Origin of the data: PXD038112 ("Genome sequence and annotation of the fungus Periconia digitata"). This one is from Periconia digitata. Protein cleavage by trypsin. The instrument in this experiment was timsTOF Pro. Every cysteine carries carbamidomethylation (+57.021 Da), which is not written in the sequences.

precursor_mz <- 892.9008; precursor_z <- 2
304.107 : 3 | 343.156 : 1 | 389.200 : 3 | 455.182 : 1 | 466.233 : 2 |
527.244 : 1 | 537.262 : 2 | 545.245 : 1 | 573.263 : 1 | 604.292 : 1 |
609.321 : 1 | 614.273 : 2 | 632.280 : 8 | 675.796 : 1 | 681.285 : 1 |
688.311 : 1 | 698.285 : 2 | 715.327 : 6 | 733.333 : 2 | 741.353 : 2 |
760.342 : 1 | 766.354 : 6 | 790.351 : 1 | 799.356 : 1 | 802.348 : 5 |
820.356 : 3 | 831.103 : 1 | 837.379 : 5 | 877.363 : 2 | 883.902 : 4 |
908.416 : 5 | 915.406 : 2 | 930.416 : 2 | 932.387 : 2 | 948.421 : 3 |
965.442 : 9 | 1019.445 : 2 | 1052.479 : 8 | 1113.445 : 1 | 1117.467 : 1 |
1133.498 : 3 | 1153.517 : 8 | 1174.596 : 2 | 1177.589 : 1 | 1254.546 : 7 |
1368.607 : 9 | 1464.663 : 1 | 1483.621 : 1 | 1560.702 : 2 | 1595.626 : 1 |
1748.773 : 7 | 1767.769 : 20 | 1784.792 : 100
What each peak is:
| m/z | ion |
|---|---|
| 466.233 | y3 +YQR |
| 766.354 | y6 +NDA |
| 837.379 | y7 +A |
| 908.416 | y8 +A |
| 965.442 | y9 +G |
| 1052.479 | y10 +S |
| 1153.517 | y11 +T |
| 1254.546 | y12 +T |
| 1368.607 | y13 +N |
| 741.353 | y14(2+) +I |
| 304.107 | b3 +STD |
| 632.280 | b6 +INT |
| 733.333 | b7 +T |
| 820.356 | b8 +S |
| 948.421 | b10 +GA |
| 1019.445 | b11 +A |
| 1133.498 | b12 +N |
| 675.796 | y13-H2O(2+) |
| 1464.663 | y14-NH3 |
| 790.351 | y15-NH3(2+) |
| 614.273 | b6-H2O |
| 715.327 | b7-H2O |
| 802.348 | b8-H2O |
| 930.416 | b10-H2O |
| 604.292 | a6 |
| 883.902 | precursor-H2O(2+) |
| 1784.792 | precursor |
| 343.156 | internal-DIN |
Top candidate: STDINTTSGAANDAYQR, probability 0.99
Formula: C71H113N23O31 | Monoisotopic mass: 1783.7973 Da | Share of listed intensity explained: 77% | Cleavages seen: 11 of 16 | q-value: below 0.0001 | Protein: Protein BNI4 (PDIGIT_LOCUS9637, A0A9W4UIW8) | Neutral mass: 1783.787 Da | Residues the ladder does not order: S1-D3, D13-A14, Y15-R17